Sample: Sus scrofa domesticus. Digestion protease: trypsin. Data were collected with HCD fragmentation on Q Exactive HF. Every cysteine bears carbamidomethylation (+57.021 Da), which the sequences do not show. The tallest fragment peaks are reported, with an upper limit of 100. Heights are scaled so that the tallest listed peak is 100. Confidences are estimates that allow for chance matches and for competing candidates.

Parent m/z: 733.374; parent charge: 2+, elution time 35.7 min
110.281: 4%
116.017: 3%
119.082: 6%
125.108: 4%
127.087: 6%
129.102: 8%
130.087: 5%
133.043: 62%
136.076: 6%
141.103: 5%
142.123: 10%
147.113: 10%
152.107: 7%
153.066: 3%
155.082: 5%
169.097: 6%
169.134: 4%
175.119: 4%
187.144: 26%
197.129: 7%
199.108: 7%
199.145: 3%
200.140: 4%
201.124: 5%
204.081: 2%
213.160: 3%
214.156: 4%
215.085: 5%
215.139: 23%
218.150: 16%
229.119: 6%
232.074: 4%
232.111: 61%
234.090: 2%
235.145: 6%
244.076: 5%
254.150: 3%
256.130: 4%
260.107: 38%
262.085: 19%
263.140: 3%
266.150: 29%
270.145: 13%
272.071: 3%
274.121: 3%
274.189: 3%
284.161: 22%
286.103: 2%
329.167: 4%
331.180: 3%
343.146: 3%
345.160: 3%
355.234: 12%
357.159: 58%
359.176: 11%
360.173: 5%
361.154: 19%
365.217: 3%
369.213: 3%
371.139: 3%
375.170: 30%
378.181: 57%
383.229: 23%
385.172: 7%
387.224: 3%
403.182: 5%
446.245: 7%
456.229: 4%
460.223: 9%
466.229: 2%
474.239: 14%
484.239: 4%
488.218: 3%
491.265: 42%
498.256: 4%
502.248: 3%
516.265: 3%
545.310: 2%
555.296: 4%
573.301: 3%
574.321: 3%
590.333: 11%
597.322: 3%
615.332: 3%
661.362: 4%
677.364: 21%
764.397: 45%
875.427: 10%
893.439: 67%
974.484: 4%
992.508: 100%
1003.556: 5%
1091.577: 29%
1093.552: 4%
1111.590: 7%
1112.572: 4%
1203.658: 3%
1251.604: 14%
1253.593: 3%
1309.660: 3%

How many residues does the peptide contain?
It contains 13 residues.

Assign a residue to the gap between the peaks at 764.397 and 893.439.
Observed difference: 129.042. Matching residue: glutamate (E). Residue mass: 129.043.

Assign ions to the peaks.
147.113 y1 +K; 218.150 y2 +A; 378.181 y3 +C; 491.265 y4 +L; 590.333 y5 +V; 677.364 y6 +S; 764.397 y7 +S; 893.439 y8 +E; 992.508 y9 +V; 1091.577 y10 +V; 1251.604 y11 +C; 215.139 b2 +LT; 375.170 b3 +C; 474.239 b4 +V; 573.301 b5 +V; 129.102 y1-18; 130.087 y1-17; 200.140 y2-18; 201.124 y2-17; 360.173 y3-18; 361.154 y3-17; 875.427 y8-18; 197.129 b2-18; 357.159 b3-18; 456.229 b4-18; 555.296 b5-18; 187.144 a2; 446.245 a4; 545.310 a5; 199.145 internal VV; 204.081 internal CA-28; 213.160 internal VL; 229.119 internal VE; 232.074 internal CA; 232.111 internal CV-28; 234.090 internal TC-28; 244.076 internal TC-18; 260.107 internal CV; 262.085 internal TC; 274.121 internal LC; 345.160 internal LCA; 359.176 internal CVV; 387.224 internal SSVL; 403.182 internal VESS; 460.223 internal TCVV; 488.218 internal CVVE; 133.043 immonium C(cam)

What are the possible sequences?
#1 LTCVVESSVLCAK [99%]

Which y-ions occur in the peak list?
y1, y2, y3, y4, y5, y6, y7, y8, y9, y10 and y11.

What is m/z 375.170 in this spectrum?
Peak at m/z 375.170, assigned b3: the first 3 residues (LTC), charge 1+.